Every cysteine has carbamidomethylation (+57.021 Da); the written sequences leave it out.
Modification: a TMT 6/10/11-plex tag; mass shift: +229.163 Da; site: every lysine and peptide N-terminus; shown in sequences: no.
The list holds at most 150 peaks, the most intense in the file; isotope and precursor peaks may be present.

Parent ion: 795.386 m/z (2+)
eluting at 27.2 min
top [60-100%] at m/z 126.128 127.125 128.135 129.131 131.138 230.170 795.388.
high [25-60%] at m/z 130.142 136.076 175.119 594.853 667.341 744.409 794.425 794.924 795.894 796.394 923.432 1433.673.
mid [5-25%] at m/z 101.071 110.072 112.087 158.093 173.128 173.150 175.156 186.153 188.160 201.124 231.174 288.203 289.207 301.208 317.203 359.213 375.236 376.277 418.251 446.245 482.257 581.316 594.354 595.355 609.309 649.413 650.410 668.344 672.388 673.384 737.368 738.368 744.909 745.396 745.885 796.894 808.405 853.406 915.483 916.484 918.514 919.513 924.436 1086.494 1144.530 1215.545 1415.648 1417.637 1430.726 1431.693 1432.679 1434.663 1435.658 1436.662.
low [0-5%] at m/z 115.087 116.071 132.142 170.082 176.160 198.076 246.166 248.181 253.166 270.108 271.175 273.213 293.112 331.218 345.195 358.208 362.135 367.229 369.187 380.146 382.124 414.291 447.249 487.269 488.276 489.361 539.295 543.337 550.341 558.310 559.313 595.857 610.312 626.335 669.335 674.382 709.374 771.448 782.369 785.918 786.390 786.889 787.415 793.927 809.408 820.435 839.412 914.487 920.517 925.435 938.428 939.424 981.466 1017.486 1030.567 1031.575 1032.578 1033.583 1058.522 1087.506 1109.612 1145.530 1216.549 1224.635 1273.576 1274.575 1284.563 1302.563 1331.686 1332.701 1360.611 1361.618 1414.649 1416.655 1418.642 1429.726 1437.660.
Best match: SEYQADYESLR
Posterior probability: 99%
Modifications: only the fixed ones
Elemental formula: C66[13C]4H105N16[15N]O25
Monoisotopic mass: 1588.7572 Da
Share of listed intensity explained: 64%
Backbone bonds with an ion: 10 of 10
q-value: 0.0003
Protein match: Apolipoprotein B-100 (APOB, P04114)
Protein positions: 1600-1610
Neutral mass: 1588.757 Da
Fragment ions: 101.071 [imm. Q], 112.087 [imm. R-NH3], 126.128 [reporter], 127.125 [reporter], 128.135 [reporter], 129.131 [reporter], 130.142 [reporter], 131.138 [reporter], 132.142 [reporter isotope], 136.076 [imm. Y], 158.093 [y1-NH3], 175.119 [y1], 230.170 [whole tag], 231.174 [whole tag isotope], 271.175 [y2-NH3], 288.203 [y2], 317.203 [b1], 358.208 [y3-NH3], 362.135 [YES-H2O internal], 375.236 [y3], 380.146 [YES internal], 418.251 [a2], 446.245 [b2], 447.249 [b2 isotope], 581.316 [a3], 609.309 [b3], 610.312 [b3 isotope], 667.341 [y5], 668.344 [y5 isotope], 709.374 [a4], 737.368 [b4], 738.368 [b4 isotope], 782.369 [y6], 795.388 [p++], 795.894 [p++ isotope], 796.394 [p++ 2nd isotope], 796.894 [p++ 3rd isotope], 808.405 [b5], 809.408 [b5 isotope], 853.406 [y7], 923.432 [b6], 924.436 [b6 isotope], 925.435 [b6 2nd isotope], 981.466 [y8], 1086.494 [b7], 1087.506 [b7 isotope], 1144.530 [y9], 1145.530 [y9 isotope], 1215.545 [b8], 1216.549 [b8 isotope], 1273.576 [y10], 1274.575 [a9], 1284.563 [b9-H2O], 1302.563 [b9], 1415.648 [b10], 1416.655 [b10 isotope]

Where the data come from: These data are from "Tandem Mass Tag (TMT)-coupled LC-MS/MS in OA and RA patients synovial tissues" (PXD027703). Species sampled: Homo sapiens. Recorded for this sample: run type: fraction series; material: synovial tissue; mixed groups: rheumatoid arthritis pools and osteoarthritis pools; extract: high pH reversed-phase peptide fraction. enzyme=trypsin. Acquired on Q Exactive with HCD.